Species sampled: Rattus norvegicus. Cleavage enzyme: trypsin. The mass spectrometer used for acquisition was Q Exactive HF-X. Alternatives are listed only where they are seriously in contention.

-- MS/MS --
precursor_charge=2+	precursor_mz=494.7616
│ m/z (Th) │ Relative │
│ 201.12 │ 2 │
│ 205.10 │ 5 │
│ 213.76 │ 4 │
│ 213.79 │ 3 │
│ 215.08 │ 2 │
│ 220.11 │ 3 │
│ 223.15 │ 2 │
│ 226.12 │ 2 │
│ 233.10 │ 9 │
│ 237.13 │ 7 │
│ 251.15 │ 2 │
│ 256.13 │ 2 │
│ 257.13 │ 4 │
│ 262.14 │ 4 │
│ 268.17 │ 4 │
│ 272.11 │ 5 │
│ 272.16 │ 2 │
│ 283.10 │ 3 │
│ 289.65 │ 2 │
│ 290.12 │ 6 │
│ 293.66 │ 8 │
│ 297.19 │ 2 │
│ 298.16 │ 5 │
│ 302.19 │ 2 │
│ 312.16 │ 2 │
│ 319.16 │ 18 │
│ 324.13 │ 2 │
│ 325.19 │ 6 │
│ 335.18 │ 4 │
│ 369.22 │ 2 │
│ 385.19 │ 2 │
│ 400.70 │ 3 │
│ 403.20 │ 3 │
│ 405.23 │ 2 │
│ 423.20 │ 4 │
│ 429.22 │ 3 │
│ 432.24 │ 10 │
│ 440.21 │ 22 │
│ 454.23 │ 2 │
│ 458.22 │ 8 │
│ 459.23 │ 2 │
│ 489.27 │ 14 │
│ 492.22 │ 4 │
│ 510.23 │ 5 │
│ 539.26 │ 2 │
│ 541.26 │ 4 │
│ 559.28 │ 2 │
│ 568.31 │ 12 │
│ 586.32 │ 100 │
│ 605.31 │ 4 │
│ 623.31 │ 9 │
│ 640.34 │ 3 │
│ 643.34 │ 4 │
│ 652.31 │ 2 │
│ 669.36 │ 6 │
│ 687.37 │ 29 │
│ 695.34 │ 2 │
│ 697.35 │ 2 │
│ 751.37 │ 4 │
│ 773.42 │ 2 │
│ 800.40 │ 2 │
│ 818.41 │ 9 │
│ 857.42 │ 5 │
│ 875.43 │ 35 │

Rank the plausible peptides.
1. LGMTPGLGDK 0.99

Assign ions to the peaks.
y6 586.32, y9 875.43, y7 687.37, y3 319.16, y5 489.27, y6-H2O 568.31, y4 432.24, y8 818.41, y6²⁺ 293.66, internal PGLG 325.19, y7-H2O 669.36, y9-H2O 857.42, y2 262.14, y7-H2O²⁺ 335.18, y8-H2O²⁺ 400.70, b4 403.20, y9-H2O²⁺ 429.22, internal TPG 256.13, b4-H2O 385.19, b6-H2O 539.26, y8-H2O 800.40

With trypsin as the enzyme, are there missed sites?
No, none.

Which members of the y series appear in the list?
y2, y3, y4, y5, y6, y7, y8 and y9.

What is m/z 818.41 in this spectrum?
Peak m/z 818.41 -> y8: the last 8 residues (MTPGLGDK), charge 1+.

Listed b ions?
b4.